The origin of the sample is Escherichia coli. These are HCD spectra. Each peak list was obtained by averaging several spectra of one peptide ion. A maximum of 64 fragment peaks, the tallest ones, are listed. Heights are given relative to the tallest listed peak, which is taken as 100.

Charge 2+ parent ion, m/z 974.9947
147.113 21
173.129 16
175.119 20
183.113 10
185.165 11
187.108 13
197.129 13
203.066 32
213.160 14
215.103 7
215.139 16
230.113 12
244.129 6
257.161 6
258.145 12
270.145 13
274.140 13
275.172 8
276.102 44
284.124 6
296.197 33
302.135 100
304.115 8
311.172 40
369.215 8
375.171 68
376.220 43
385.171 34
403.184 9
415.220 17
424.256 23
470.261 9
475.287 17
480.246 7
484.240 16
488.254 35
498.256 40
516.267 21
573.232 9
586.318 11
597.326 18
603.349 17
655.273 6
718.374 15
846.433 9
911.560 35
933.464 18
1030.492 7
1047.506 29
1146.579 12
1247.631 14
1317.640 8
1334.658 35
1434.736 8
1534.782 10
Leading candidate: SDVLTVSTVNSQDQVTQK 99%
Chemical formula: C80H137N23O33; Monoisotopic mass: 1947.9749 Da; Intensity explained: 57%; Bond coverage: 16 of 17; Protein's organism: Escherichia coli; Order not shown by the fragments: S1-D2
Matched peaks:
y1: 147.113
internal VL-CO: 185.165
internal VS: 187.108
internal LT-H2O: 197.129
b2: 203.066
internal VL: 213.160
internal DV: 215.103
internal LT: 215.139
internal TQ: 230.113
y2-H2O: 257.161
y2-NH3: 258.145
a3: 274.140
y2: 275.172
b3-H2O: 284.124
b3: 302.135
y3: 376.220
b4: 415.220
y4: 475.287
b5-H2O: 498.256
b5: 516.267
y5-NH3: 586.318
b6-H2O: 597.326
y5: 603.349
y6: 718.374
y7: 846.433
y8: 933.464
y9: 1047.506
y10: 1146.579
y11: 1247.631
y12-NH3: 1317.640
y12: 1334.658
y14: 1534.782